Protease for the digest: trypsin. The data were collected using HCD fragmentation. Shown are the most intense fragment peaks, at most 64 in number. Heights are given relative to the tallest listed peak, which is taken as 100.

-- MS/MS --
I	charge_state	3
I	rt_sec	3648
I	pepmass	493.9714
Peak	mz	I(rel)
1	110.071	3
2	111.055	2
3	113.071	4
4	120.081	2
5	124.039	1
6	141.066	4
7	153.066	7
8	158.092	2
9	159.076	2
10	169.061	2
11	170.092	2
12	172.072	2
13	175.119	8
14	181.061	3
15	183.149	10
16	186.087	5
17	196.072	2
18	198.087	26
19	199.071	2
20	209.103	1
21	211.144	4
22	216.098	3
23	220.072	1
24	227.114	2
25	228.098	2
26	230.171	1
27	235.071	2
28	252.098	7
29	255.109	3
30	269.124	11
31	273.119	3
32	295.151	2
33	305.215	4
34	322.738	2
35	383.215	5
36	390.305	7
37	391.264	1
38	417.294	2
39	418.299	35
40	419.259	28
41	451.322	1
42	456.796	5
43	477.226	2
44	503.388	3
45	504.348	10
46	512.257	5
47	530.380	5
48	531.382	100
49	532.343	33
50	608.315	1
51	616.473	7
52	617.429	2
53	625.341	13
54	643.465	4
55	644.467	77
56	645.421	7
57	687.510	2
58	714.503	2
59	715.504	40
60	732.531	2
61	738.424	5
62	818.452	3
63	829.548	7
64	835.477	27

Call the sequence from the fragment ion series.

The precursor is at m/z 493.9714, its charge is 3+, and its neutral mass is 1478.892 Da.

Take water plus a proton (19.018) as the start and read the y series from the C-terminus:
y1 175.119: +156.101 = R
y3 383.215: +208.096 = a gap, perhaps A + H
y4 512.257: +129.042 = E
y5 625.341: +113.084 = L/I
y6 738.424: +113.083 = L/I
y7 835.477: +97.053 = P
Last y -> MH+ (whole peptide): 644.42 = an unread stretch

For the b series, read from the N-terminus and start from a proton (1.007):
b1 419.259: +418.252 = N with the terminal +304.21
b2 532.343: +113.084 = L/I
b3 645.421: +113.078 = L/I

So far the sequence reads [TMTpro]-NLLPLLE(208.096 Da)R, with masses in place of the unread parts. Leu and Ile weigh the same, so both are written L.

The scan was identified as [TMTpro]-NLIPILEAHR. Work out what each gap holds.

208.096: AH, 208.096 by calculation
The peptide's calculated mass is 1478.889 Da.

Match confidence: firm, 99%
Ions assigned:
immonium H: 110.071
y1-NH3: 158.092
y1: 175.119
y2-NH3: 295.151
cleaved tag: 305.215
y3: 383.215
a1: 391.264
b1: 419.259
a2: 504.348
y4: 512.257
b2: 532.343
y5-NH3: 608.315
a3: 617.429
y5: 625.341
b3: 645.421
y6: 738.424
y7-NH3: 818.452
y7: 835.477